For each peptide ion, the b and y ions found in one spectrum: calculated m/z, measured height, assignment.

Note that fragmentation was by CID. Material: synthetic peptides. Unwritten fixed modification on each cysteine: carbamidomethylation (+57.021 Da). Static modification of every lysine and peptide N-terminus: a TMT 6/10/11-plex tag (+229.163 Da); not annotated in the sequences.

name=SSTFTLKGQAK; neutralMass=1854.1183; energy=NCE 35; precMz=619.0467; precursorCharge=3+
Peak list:
mz:317.202 ab:333 b1
mz:376.276 ab:666 y1
mz:404.234 ab:166 b2
mz:447.313 ab:666 y2
mz:495.329 ab:500 y5^2+
mz:505.282 ab:333 b3
mz:551.871 ab:500 y6^2+
mz:575.371 ab:333 y3
mz:602.395 ab:833 y7^2+
mz:612.374 ab:666 b7^2+
mz:632.393 ab:999 y4
mz:640.884 ab:500 b8^2+
mz:652.350 ab:333 b4
mz:675.929 ab:500 y8^2+
mz:704.914 ab:833 b9^2+
mz:726.453 ab:833 y9^2+
mz:740.432 ab:333 b10^2+
mz:753.398 ab:500 b5
mz:769.969 ab:999 y10^2+
mz:866.482 ab:333 b6
mz:989.651 ab:166 y5
//

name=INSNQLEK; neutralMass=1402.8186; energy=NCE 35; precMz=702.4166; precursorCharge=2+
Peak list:
mz:343.254 ab:360 b1
mz:376.276 ab:699 y1
mz:457.297 ab:250 b2
mz:474.272 ab:20 y6^2+
mz:505.318 ab:400 y2
mz:531.293 ab:10 y7^2+
mz:544.329 ab:140 b3
mz:618.402 ab:380 y3
mz:658.372 ab:390 b4
mz:746.461 ab:170 y4
mz:786.431 ab:420 b5
mz:860.504 ab:250 y5
mz:899.515 ab:350 b6
mz:947.536 ab:380 y6
mz:1028.557 ab:639 b7
mz:1061.579 ab:999 y7
//

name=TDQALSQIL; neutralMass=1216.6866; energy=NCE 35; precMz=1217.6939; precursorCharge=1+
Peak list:
mz:446.245 ab:170 b2
mz:574.303 ab:130 b3
mz:645.341 ab:240 b4
mz:758.425 ab:360 b5
mz:845.457 ab:210 b6
mz:973.515 ab:729 b7
mz:1086.599 ab:999 b8
//

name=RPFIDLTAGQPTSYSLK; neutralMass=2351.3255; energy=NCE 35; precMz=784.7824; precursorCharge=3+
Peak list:
mz:376.276 ab:170 y1
mz:386.271 ab:30 b1
mz:429.755 ab:290 b5^2+
mz:486.297 ab:10 b6^2+
mz:489.360 ab:110 y2
mz:512.797 ab:130 y7^2+
mz:536.821 ab:40 b7^2+
mz:572.340 ab:100 b8^2+
mz:576.392 ab:260 y3
mz:600.851 ab:100 b9^2+
mz:664.880 ab:999 b10^2+
mz:691.380 ab:20 y11^2+
mz:713.406 ab:70 b11^2+
mz:739.455 ab:180 y4
mz:743.477 ab:50 b4
mz:763.930 ab:190 b12^2+
mz:807.446 ab:100 b13^2+
mz:826.487 ab:190 y5
mz:858.503 ab:70 b5
mz:888.978 ab:120 b14^2+
mz:927.535 ab:110 y6
mz:932.494 ab:110 b15^2+
mz:971.588 ab:30 b6
mz:989.036 ab:70 b16^2+
mz:1024.588 ab:529 y7
mz:1072.635 ab:30 b7
mz:1143.672 ab:40 b8
mz:1152.646 ab:10 y8
mz:1200.694 ab:50 b9
mz:1209.668 ab:40 y9
mz:1280.705 ab:20 y10
mz:1328.752 ab:190 b10
mz:1494.837 ab:40 y12
//

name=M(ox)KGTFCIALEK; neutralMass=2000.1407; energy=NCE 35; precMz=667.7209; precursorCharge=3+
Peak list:
mz:345.223 ab:20 y4^2+
mz:367.735 ab:20 b2^2+
mz:376.276 ab:569 y1
mz:377.206 ab:150 b1
mz:401.765 ab:20 y5^2+
mz:446.770 ab:70 b4^2+
mz:481.781 ab:20 y6^2+
mz:505.318 ab:699 y2
mz:520.304 ab:210 b5^2+
mz:555.315 ab:180 y7^2+
mz:600.320 ab:759 b6^2+
mz:605.839 ab:40 y8^2+
mz:618.402 ab:999 y3
mz:656.862 ab:310 b7^2+
mz:689.440 ab:889 y4
mz:692.380 ab:949 b8^2+
mz:734.464 ab:30 b2
mz:748.922 ab:549 b9^2+
mz:791.485 ab:30 b3
mz:802.524 ab:260 y5
mz:812.978 ab:180 y10^2+
mz:813.443 ab:569 b10^2+
mz:892.533 ab:340 b4
mz:962.554 ab:120 y6
mz:1039.601 ab:20 b5
mz:1109.623 ab:60 y7
//

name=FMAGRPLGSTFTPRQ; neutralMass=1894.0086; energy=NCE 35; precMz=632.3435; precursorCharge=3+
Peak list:
mz:377.239 ab:40 b1
mz:396.723 ab:150 b5^2+
mz:400.230 ab:50 y3
mz:501.278 ab:40 y4
mz:508.279 ab:999 b2
mz:530.302 ab:20 b8^2+
mz:552.296 ab:30 y10^2+
mz:573.818 ab:20 b9^2+
mz:579.316 ab:60 b3
mz:624.342 ab:50 b10^2+
mz:636.338 ab:40 b4
mz:648.346 ab:30 y5
mz:658.857 ab:10 y12^2+
mz:694.376 ab:40 y13^2+
mz:697.876 ab:70 b11^2+
mz:748.400 ab:310 b12^2+
mz:749.394 ab:90 y6
mz:759.896 ab:120 y14^2+
mz:792.439 ab:230 b5
mz:796.926 ab:40 b13^2+
mz:836.426 ab:30 y7
mz:874.977 ab:60 b14^2+
mz:893.448 ab:80 y8
mz:1006.532 ab:20 y9
mz:1059.597 ab:10 b8
mz:1103.584 ab:120 y10
//

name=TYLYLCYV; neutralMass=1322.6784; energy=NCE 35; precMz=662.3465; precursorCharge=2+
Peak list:
mz:281.150 ab:380 y2
mz:331.218 ab:30 b1
mz:441.180 ab:400 y3
mz:494.281 ab:240 b2
mz:554.264 ab:340 y4
mz:607.365 ab:440 b3
mz:717.328 ab:120 y5
mz:770.429 ab:549 b4
mz:830.412 ab:60 y6
mz:883.513 ab:699 b5
mz:993.475 ab:40 y7
mz:1043.543 ab:999 b6
mz:1206.607 ab:40 b7
//

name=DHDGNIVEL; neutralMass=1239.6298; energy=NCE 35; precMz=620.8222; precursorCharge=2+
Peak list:
mz:261.145 ab:20 y2
mz:360.213 ab:40 y3
mz:384.677 ab:330 b5^2+
mz:441.219 ab:939 b6^2+
mz:473.297 ab:20 y4
mz:482.256 ab:60 b2
mz:490.754 ab:420 b7^2+
mz:555.275 ab:999 b8^2+
mz:587.340 ab:20 y5
mz:597.283 ab:60 b3
mz:654.304 ab:10 b4
mz:768.347 ab:70 b5
mz:881.431 ab:230 b6
mz:980.500 ab:200 b7
//

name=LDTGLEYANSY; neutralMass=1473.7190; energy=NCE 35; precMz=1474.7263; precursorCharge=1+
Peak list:
mz:458.281 ab:210 b2
mz:559.329 ab:90 b3
mz:616.350 ab:200 b4
mz:617.257 ab:20 y5
mz:729.434 ab:350 b5
mz:858.477 ab:999 b6
mz:859.383 ab:20 y7
mz:1017.452 ab:20 y9
mz:1021.540 ab:889 b7
mz:1092.578 ab:789 b8
mz:1132.479 ab:10 y10
mz:1206.620 ab:779 b9
mz:1293.652 ab:599 b10
//

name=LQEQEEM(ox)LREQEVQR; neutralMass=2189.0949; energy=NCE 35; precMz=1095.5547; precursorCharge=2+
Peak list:
mz:402.246 ab:375 y3
mz:471.313 ab:125 b2
mz:531.289 ab:125 y4
mz:600.355 ab:375 b3
mz:659.347 ab:500 y5
mz:728.414 ab:125 b4
mz:788.390 ab:250 y6
mz:857.457 ab:749 b5
mz:894.935 ab:125 b12^2+
mz:924.431 ab:125 y14^2+
mz:944.491 ab:375 y7
mz:986.499 ab:999 b6
mz:1008.499 ab:624 b14^2+
mz:1057.575 ab:375 y8
mz:1204.610 ab:250 y9
mz:1333.653 ab:375 y10
mz:1402.720 ab:125 b9
mz:1531.762 ab:375 b10
mz:1590.754 ab:250 y12
mz:1788.864 ab:375 b12
//

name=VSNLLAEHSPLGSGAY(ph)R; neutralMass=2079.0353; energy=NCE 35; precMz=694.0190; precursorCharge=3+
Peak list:
mz:329.239 ab:30 b1
mz:416.271 ab:20 b2
mz:418.149 ab:20 y2
mz:450.702 ab:30 y8^2+
mz:489.186 ab:40 y3
mz:494.218 ab:30 y9^2+
mz:530.314 ab:80 b3
mz:546.207 ab:120 y4
mz:547.314 ab:440 b8^2+
mz:562.748 ab:130 y10^2+
mz:590.830 ab:849 b9^2+
mz:627.269 ab:40 y11^2+
mz:633.239 ab:100 y5
mz:639.356 ab:80 b10^2+
mz:643.398 ab:250 b4
mz:662.788 ab:270 y12^2+
mz:719.330 ab:20 y13^2+
mz:724.409 ab:70 b12^2+
mz:756.482 ab:220 b5
mz:767.925 ab:40 b13^2+
mz:775.872 ab:20 y14^2+
mz:796.436 ab:30 b14^2+
mz:803.345 ab:140 y7
mz:827.519 ab:250 b6
mz:831.954 ab:20 b15^2+
mz:832.893 ab:40 y15^2+
mz:876.409 ab:40 y16^2+
mz:900.398 ab:999 y8
mz:953.469 ab:100 b16^2+
mz:956.561 ab:609 b7
mz:987.430 ab:280 y9
mz:1093.620 ab:40 b8
mz:1124.488 ab:40 y10
mz:1180.652 ab:30 b9
mz:1324.568 ab:10 y12
//